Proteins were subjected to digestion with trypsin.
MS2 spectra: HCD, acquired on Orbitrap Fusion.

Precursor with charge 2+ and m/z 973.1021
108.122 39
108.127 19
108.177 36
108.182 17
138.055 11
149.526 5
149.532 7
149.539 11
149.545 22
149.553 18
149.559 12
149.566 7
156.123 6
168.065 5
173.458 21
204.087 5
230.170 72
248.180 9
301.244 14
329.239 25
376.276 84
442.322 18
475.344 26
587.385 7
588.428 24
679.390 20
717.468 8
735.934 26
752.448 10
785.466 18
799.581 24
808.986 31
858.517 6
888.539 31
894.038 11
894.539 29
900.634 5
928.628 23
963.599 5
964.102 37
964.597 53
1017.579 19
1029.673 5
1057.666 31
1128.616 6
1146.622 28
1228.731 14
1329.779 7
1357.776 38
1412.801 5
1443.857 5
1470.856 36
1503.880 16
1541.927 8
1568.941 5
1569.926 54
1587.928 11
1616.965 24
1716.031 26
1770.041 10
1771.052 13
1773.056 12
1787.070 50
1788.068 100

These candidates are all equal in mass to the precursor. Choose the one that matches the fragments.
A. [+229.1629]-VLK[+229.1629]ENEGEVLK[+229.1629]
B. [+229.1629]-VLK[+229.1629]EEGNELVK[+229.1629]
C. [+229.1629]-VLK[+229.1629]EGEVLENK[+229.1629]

B = [+229.1629]-VLK[+229.1629]EEGNELVK[+229.1629]. Compare the matched b and y ions: 18 for A, 23 for B and 13 for C.

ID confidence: near certain, 99%
What each peak is: 230.170 [whole tag] | 301.244 [a1] | 329.239 [b1] | 376.276 [y1] | 442.322 [b2] | 475.344 [y2] | 588.428 [y3] | 679.390 [b8^2] | 717.468 [y4] | 735.934 [b9^2] | 752.448 [y9^2] | 785.466 [b10^2] | 799.581 [b3] | 808.986 [y10^2] | 888.539 [y6] | 900.634 [a4] | 928.628 [b4] | 964.102 [precursor-H2O^2] | 964.597 [precursor-NH3^2] | 1017.579 [y7] | 1029.673 [a5] | 1057.666 [b5] | 1128.616 [y8-H2O] | 1146.622 [y8] | 1228.731 [b7] | 1329.779 [a8] | 1357.776 [b8] | 1470.856 [b9] | 1503.880 [y9] | 1541.927 [a10] | 1569.926 [b10] | 1616.965 [y10]